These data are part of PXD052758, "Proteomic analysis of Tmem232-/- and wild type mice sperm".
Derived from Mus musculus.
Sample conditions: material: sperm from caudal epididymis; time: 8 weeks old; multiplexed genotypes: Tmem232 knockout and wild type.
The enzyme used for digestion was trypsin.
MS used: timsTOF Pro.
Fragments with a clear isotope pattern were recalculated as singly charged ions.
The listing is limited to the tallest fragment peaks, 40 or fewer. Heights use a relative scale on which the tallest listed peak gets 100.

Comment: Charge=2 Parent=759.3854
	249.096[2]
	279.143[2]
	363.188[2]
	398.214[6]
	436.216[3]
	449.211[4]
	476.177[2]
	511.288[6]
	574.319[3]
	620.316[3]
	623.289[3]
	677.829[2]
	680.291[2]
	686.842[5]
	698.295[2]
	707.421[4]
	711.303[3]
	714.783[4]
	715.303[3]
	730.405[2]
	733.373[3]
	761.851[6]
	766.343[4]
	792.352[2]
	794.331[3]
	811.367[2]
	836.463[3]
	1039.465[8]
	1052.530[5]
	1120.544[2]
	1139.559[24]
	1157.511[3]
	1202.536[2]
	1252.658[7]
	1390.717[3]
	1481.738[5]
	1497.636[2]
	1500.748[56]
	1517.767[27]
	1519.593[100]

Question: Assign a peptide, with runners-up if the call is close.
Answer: QHISSEEPVLHNK (0.99)

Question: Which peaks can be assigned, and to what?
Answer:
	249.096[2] b2-NH3
	279.143[2] none
	363.188[2] none
	398.214[6] y3
	436.216[3] none
	449.211[4] b4-NH3
	476.177[2] none
	511.288[6] none
	574.319[3] none
	620.316[3] b11-H2O++
	623.289[3] none
	677.829[2] b12-NH3++
	680.291[2] none
	686.842[5] y12-NH3++
	698.295[2] none
	707.421[4] y6
	711.303[3] none
	714.783[4] none
	715.303[3] none
	730.405[2] none
	733.373[3] none
	761.851[6] none
	766.343[4] none
	792.352[2] none
	794.331[3] b7-NH3
	811.367[2] b7
	836.463[3] y7
	1039.465[8] none
	1052.530[5] y9
	1120.544[2] b10
	1139.559[24] y10
	1157.511[3] none
	1202.536[2] none
	1252.658[7] y11
	1390.717[3] none
	1481.738[5] none
	1497.636[2] none
	1500.748[56] none
	1517.767[27] precursor
	1519.593[100] none

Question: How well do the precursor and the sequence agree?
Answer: The m/z calculates to 759.3890, so the error is -4.7 ppm.

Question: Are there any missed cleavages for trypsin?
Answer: No missed sites.